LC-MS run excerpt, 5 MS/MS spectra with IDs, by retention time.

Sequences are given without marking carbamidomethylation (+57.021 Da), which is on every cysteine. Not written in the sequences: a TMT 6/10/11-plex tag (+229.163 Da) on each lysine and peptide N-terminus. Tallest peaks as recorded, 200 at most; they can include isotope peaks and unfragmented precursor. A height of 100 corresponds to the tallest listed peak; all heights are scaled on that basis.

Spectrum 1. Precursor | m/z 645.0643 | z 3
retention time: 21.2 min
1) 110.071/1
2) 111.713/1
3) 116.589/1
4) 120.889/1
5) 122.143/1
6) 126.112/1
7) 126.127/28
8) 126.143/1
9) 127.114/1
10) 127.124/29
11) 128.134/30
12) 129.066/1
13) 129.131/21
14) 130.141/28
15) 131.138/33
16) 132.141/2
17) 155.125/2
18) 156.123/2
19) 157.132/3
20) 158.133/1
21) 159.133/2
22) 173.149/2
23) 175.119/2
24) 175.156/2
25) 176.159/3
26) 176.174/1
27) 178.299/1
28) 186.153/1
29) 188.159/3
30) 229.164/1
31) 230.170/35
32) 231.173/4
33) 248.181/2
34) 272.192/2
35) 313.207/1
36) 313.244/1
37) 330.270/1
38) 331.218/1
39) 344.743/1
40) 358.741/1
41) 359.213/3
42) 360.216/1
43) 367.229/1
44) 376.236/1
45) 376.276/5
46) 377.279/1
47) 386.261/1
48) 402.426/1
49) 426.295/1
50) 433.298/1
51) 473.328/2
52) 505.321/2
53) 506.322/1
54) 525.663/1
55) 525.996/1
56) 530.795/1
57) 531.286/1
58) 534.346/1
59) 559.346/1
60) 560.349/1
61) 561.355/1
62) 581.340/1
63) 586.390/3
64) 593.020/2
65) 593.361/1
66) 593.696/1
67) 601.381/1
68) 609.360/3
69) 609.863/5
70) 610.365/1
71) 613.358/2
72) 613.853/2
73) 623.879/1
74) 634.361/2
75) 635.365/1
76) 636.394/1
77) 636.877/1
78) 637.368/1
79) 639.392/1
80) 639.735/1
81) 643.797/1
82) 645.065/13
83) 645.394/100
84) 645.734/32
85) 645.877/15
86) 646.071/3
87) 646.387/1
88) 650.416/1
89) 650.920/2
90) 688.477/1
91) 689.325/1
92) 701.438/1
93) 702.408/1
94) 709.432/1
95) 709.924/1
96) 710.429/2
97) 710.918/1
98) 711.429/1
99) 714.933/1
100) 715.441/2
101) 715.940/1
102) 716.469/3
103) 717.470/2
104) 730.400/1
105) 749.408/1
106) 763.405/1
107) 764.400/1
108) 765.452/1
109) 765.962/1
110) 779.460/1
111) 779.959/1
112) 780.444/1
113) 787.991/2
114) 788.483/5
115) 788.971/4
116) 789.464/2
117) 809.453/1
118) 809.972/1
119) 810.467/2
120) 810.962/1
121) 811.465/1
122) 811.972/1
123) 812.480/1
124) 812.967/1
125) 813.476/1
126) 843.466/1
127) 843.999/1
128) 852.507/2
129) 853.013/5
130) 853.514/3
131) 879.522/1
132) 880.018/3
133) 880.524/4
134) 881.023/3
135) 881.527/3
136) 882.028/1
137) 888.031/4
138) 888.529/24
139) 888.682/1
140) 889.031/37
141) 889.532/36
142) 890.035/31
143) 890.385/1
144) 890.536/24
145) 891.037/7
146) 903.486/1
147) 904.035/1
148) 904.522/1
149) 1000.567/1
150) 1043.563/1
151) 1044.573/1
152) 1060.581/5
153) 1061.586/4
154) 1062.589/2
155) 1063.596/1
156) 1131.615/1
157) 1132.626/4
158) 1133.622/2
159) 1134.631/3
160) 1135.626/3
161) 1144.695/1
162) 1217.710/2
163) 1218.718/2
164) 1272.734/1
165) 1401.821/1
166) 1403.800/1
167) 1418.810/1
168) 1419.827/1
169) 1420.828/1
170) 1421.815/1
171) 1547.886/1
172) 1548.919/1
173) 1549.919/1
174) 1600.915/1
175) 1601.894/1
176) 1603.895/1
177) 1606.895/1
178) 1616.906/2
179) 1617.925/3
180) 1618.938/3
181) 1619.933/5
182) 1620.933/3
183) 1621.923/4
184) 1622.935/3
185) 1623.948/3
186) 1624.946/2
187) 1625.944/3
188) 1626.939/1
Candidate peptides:
1) EKPKEEEK: 90%
Precursor mass error: +0.4 ppm; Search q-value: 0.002; Residues the ladder does not order: P3-K4
Assignments:
whole tag: 230.170
reporter: 131.138
reporter: 128.134
reporter: 127.124
reporter: 130.141
reporter: 126.127
reporter: 129.131
precursor^3: 645.065
y1: 376.276
whole tag+i: 231.173
b2: 716.469
y6^2: 609.360
b1: 359.213
y3: 634.361
y2: 505.321
y6+i: 1218.718
b2+i: 717.470
y6: 1217.710
reporter+i: 132.141
y7^2: 787.991
a1: 331.218
b7^2+i: 779.959
y4: 763.405
precursor-NH3^3: 639.392
a2: 688.477
y7^3: 525.663
y1+i: 377.279
y7^3+i: 525.996
b7^2: 779.460
b6^2: 714.933
y3+i: 635.365
b5^2: 650.416
b1+i: 360.216
b2^2: 358.741
y2+i: 506.322

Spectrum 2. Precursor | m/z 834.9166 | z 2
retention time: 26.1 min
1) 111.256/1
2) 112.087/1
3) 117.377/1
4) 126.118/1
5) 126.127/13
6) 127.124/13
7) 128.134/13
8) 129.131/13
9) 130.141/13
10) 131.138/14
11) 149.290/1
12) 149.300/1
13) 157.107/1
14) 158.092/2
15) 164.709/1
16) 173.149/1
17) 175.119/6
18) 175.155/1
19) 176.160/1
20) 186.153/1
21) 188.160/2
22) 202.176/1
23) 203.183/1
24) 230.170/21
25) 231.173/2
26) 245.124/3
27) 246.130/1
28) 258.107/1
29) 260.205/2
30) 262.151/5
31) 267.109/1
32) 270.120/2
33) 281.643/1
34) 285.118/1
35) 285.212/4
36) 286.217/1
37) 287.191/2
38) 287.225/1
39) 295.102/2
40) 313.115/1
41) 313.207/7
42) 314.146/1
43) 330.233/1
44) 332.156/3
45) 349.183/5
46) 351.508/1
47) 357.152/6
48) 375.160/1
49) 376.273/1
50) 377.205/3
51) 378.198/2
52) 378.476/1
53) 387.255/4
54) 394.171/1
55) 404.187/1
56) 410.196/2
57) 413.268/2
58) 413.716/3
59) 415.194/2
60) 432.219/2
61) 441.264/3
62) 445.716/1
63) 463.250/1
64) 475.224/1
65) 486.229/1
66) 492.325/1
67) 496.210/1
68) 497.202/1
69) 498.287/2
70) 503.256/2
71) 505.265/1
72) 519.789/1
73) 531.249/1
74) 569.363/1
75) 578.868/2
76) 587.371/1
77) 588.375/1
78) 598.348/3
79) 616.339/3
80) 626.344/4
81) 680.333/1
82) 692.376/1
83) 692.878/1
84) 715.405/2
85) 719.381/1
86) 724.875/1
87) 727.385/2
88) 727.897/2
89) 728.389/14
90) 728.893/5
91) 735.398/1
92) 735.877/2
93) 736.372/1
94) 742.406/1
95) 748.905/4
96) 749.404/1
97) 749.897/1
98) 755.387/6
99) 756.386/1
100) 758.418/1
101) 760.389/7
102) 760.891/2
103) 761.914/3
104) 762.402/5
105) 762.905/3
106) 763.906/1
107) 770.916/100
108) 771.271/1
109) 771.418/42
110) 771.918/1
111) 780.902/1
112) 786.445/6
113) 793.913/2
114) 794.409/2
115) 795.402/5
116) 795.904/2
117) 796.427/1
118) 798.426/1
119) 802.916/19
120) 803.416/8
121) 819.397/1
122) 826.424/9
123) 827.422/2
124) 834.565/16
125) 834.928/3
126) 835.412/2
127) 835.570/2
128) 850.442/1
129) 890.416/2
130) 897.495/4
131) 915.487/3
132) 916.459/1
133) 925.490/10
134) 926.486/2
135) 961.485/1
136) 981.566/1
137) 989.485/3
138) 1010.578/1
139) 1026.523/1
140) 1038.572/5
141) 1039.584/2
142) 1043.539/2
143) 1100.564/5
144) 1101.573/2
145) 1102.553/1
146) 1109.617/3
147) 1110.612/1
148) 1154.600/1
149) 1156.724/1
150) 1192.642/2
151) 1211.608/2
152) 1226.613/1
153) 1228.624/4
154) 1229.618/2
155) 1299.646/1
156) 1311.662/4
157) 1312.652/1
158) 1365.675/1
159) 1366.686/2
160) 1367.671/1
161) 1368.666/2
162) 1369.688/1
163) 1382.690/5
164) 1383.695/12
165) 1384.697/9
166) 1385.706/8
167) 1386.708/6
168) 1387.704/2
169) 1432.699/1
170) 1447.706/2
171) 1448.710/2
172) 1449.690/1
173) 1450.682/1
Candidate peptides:
1) M[Oxidation]QGQEAVLAM[Oxidation]SSR: 90%
Precursor mass error: +0.8 ppm; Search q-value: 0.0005; Residues the ladder does not order: G3-E5, L8-M10
Assignments:
whole tag: 230.170
precursor-CH4SO^2: 802.916
reporter: 131.138
reporter: 127.124
reporter: 130.141
reporter: 129.131
reporter: 126.127
reporter: 128.134
b7-CH4SO: 925.490
b6-CH4SO: 826.424
precursor-CH4SO^2+i: 803.416
y1: 175.119
y8-CH4SO: 786.445
b5-CH4SO: 755.387
y11-CH4SO: 1100.564
y2: 262.151
y3: 349.183
b8-CH4SO: 1038.572
y12-CH4SO: 1228.624
b4-CH4SO: 626.344
b9-CH4SO: 1109.617
b2-CH4SO: 441.264
y3-NH3: 332.156
y6-CH4SO: 616.339
y2-NH3: 245.124
y9-CH4SO: 915.487
b7: 989.485
b1: 377.205
b6: 890.416
b7-CH4SO+i: 926.486
b3-CH4SO: 498.287
y1-NH3: 158.092
y5-CH4SO: 503.256
y10-CH4SO: 1043.539
y11-CH4SO+i: 1101.573
b6-CH4SO+i: 827.422
whole tag+i: 231.173
y7-CH4SO: 715.405
y12-CH4SO+i: 1229.618
y4-CH4SO: 432.219
b8-CH4SO+i: 1039.584
b5-CH4SO+i: 756.386
reporter: 126.118
y8: 850.442
imm R-NH3: 112.087
y2-NH3+i: 246.130
b2: 505.265
y6: 680.333
b9-CH4SO+i: 1110.612
y1-H2O: 157.107

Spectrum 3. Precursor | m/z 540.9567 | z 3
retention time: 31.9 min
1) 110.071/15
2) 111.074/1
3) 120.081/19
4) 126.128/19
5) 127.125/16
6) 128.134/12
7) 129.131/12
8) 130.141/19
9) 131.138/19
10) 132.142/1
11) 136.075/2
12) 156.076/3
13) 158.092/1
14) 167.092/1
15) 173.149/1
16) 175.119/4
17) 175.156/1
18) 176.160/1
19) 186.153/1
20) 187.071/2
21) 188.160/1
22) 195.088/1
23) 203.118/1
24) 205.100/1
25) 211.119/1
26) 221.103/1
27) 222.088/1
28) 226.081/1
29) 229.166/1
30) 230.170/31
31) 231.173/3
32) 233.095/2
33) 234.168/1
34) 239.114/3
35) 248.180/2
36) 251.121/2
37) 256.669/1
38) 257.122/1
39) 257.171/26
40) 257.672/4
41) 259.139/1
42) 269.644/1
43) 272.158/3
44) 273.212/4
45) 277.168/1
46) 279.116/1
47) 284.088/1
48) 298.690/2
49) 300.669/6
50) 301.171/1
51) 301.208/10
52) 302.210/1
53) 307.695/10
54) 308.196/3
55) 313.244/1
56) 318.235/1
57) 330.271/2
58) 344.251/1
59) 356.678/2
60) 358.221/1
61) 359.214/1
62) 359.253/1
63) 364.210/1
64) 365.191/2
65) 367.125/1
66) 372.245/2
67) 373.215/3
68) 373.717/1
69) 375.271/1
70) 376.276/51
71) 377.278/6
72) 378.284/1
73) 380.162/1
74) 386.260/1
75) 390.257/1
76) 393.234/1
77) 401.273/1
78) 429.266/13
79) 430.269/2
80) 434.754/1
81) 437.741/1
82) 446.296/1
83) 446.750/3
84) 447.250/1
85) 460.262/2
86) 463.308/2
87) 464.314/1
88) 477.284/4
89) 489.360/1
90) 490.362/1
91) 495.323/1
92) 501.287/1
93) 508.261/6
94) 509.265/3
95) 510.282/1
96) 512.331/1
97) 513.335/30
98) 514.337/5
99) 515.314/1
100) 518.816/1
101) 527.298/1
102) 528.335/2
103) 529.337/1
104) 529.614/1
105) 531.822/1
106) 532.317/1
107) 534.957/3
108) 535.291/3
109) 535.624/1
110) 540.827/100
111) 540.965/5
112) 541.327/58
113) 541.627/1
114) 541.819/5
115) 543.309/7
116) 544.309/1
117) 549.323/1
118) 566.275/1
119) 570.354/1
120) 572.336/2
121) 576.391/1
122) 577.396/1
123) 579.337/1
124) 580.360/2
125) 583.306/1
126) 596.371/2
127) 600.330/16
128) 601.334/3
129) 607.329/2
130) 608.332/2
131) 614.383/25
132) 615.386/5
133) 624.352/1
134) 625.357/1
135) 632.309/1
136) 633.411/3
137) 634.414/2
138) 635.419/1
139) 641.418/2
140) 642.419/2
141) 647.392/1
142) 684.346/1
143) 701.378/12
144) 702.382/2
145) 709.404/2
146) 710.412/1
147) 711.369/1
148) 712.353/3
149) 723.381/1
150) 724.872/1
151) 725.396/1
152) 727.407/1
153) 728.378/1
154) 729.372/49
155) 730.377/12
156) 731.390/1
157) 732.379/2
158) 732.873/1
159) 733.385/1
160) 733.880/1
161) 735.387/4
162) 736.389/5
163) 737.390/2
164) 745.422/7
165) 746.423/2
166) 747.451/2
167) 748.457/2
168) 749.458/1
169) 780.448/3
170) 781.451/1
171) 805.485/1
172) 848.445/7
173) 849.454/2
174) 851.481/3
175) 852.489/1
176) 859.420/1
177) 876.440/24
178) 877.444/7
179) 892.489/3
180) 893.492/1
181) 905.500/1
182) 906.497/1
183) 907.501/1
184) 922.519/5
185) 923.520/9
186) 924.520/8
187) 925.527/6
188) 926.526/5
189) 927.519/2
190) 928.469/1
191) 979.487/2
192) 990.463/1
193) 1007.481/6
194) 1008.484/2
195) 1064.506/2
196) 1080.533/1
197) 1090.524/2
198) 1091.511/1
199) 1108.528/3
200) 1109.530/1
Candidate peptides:
1) AQNGEFMTHK: 99%
Precursor mass error: -0.8 ppm; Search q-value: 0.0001; Residues the ladder does not order: none
Assignments:
y1: 376.276
b5: 729.372
whole tag: 230.170
y2: 513.335
y2^2: 257.171
y3: 614.383
b6: 876.440
reporter: 126.128
imm F: 120.081
reporter: 130.141
reporter: 131.138
b4: 600.330
reporter: 127.125
imm H: 110.071
b2: 429.266
reporter: 128.134
a5: 701.378
b5+i: 730.377
reporter: 129.131
y3^2: 307.695
b1: 301.208
y4: 745.422
a6: 848.445
b3: 543.309
b6+i: 877.444
b7: 1007.481
y1+i: 377.278
y3+i: 615.386
y2+i: 514.337
a1: 273.212
y2^2+i: 257.672
y5: 892.489
y5^2: 446.750
whole tag+i: 231.173
internal TH: 239.114
b4+i: 601.334
y4^2: 373.215
b5-NH3: 712.353
precursor-H2O^3+i: 535.291
precursor-H2O^3: 534.957
b8: 1108.528
y3^2+i: 308.196
a5+i: 702.382
b2+i: 430.269
b7+i: 1008.484
y3-H2O: 596.371
a6+i: 849.454
b8-H2O: 1090.524
y4+i: 746.423
y3-H2O^2: 298.690
internal FM-CO: 251.121
internal MT: 233.095
internal GE: 187.071
a4: 572.336
a7: 979.487
y4-H2O^2: 364.210
y5-H2O^2: 437.741
internal TH-CO: 211.119
b3+i: 544.309
y5+i: 893.492
a8: 1080.533
precursor-H2O^3+2i: 535.624
y2-H2O: 495.323
b6-NH3: 859.420
y4-H2O: 727.407
a2: 401.273
reporter+i: 132.142
internal FM: 279.116
b8+i: 1109.530
y4^2+i: 373.717
imm H+i: 111.074
internal TH-H2O: 221.103
y5^2+i: 447.250
a3: 515.314
b8-NH3: 1091.511
internal MT-CO: 205.100
b1+i: 302.210
y1-NH3: 359.253
y1+2i: 378.284
b7-NH3: 990.463
internal FMT: 380.162
b4-NH3: 583.306
b5-H2O: 711.369

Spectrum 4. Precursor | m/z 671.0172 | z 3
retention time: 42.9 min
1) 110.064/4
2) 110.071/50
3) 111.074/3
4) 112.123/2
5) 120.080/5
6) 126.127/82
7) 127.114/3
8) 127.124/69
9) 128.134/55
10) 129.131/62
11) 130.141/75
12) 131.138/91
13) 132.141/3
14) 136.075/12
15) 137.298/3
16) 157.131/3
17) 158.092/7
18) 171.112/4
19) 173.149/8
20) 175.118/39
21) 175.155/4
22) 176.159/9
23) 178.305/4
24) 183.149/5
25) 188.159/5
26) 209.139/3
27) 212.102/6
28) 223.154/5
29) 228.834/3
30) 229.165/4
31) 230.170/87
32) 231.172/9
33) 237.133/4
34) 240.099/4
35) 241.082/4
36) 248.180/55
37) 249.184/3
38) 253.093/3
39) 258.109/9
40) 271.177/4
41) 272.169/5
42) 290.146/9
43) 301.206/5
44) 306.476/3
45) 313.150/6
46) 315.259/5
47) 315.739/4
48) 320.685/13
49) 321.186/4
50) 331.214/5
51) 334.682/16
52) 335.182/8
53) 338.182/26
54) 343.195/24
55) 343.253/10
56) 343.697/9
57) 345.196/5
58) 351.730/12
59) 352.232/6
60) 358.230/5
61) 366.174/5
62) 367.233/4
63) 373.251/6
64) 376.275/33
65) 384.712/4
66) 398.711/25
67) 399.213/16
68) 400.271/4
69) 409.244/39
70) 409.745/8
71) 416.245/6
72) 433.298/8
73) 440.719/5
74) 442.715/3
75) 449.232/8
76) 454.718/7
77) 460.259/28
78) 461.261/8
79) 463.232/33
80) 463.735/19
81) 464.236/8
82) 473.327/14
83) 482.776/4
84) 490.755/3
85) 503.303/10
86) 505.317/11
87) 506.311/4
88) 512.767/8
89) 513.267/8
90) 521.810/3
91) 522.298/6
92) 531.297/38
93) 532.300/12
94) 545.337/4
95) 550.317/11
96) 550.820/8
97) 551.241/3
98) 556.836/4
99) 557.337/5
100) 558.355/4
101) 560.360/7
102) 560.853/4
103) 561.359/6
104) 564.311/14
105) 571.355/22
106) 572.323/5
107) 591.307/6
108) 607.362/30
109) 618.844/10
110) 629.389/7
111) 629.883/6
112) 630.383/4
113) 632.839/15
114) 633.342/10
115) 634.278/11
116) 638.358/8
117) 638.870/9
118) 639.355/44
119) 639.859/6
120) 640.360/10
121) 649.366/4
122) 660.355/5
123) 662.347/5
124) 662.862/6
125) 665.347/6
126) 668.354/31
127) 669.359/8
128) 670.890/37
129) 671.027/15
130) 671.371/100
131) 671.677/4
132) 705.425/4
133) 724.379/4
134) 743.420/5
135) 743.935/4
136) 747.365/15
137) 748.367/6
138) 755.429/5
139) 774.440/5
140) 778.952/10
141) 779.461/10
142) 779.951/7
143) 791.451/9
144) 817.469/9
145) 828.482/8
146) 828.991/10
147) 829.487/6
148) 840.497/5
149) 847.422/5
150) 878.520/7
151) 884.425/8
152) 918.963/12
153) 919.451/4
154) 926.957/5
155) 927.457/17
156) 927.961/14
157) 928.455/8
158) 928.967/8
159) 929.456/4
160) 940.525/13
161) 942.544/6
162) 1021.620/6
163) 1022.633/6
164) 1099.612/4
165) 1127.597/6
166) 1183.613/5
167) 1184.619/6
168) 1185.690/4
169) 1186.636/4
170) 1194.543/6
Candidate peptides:
1) KDDFYHLSQEDR: 99%
Precursor mass error: +4.2 ppm; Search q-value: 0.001; Residues the ladder does not order: K1-D2, S8-E10
Assignments:
reporter: 131.138
whole tag: 230.170
reporter: 126.127
reporter: 130.141
reporter: 127.124
reporter: 129.131
reporter: 128.134
imm H: 110.071
b3^2: 409.244
y1: 175.118
internal HLS: 338.182
b6^2: 632.839
y6: 747.365
b5^2: 564.311
imm Y: 136.075
b2^2: 351.730
b11^2: 918.963
y5: 634.278
b6^2+i: 633.342
whole tag+i: 231.172
y2: 290.146
b3: 817.469
b3^2+i: 409.745
y7: 884.425
y1-NH3: 158.092
b5: 1127.597
precursor-NH3^3: 665.347
b2^2+i: 352.232
y9: 1194.543
y6+i: 748.367
imm F: 120.080
b4^2: 482.776
b8-NH3^2: 724.379
a5: 1099.612
imm H+i: 111.074
y7^2: 442.715
reporter+i: 132.141

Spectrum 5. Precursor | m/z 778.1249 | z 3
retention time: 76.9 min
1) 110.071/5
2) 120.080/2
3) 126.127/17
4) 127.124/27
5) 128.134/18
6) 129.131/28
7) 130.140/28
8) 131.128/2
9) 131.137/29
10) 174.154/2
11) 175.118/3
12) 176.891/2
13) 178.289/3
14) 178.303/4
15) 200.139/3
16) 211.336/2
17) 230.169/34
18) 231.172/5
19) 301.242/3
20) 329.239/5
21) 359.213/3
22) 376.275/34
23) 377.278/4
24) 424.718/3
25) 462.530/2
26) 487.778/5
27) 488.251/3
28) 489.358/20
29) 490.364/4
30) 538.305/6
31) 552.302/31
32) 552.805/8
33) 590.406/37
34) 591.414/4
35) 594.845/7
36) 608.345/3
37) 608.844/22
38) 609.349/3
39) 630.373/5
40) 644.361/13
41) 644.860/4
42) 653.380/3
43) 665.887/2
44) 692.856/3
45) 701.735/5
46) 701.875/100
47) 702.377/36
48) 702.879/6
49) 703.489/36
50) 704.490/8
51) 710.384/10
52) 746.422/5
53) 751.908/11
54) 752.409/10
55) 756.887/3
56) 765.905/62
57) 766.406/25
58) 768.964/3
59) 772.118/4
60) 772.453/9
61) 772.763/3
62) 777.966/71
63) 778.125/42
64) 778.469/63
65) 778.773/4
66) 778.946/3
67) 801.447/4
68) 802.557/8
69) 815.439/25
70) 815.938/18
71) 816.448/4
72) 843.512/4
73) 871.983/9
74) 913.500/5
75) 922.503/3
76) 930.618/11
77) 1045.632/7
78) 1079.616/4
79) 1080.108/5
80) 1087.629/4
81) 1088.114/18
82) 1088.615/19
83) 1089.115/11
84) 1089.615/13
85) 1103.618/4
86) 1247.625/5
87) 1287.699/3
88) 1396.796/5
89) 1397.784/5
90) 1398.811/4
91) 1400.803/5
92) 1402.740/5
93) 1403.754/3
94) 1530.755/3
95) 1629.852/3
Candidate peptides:
1) EEKEELADQVLTLK: 99%
Precursor mass error: +1.0 ppm; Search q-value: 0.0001; Residues the ladder does not order: K3-E4
Assignments:
b8^2: 701.875
b9^2: 765.905
precursor^3: 778.125
y3: 590.406
y4: 703.489
b8^2+i: 702.377
whole tag: 230.169
y1: 376.275
b5^2: 552.302
reporter: 131.137
reporter: 129.131
reporter: 130.140
reporter: 127.124
b10^2: 815.439
b9^2+i: 766.406
b6^2: 608.844
y2: 489.358
b10^2+i: 815.938
reporter: 128.134
reporter: 126.127
b7^2: 644.361
y6: 930.618
precursor-NH3^3: 772.453
b11^2: 871.983
y5: 802.557
b5^2+i: 552.805
y4+i: 704.490
y7: 1045.632
b8^2+2i: 702.879
b4^2: 487.778
b12-H2O^2: 913.500
b8: 1402.740
whole tag+i: 231.172
precursor-H2O^3: 772.118
y2+i: 490.364
y3+i: 591.414
y1+i: 377.278
b7^2+i: 644.860
b6^2+i: 609.349
b1: 359.213
b10: 1629.852
b8+i: 1403.754
b2: 488.251
b12^2: 922.503

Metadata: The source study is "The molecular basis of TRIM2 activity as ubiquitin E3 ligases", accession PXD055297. Species in the dataset: Homo sapiens and Mus musculus. Lysis, reduction/alkylation, SP3 trypsin digestion, TMT isobaric labelling, pooling, offline high pH reversed-phase fractionation; nanoLC C18 with DDA on Orbitrap Fusion Lumos, positive mode. Sample details: method: TMT isobaric labelling, high pH reversed-phase fractionation, nanoLC-MS/MS DDA; fraction: fraction 11. Proteins were cut into peptides with trypsin. Precursors were fragmented using HCD.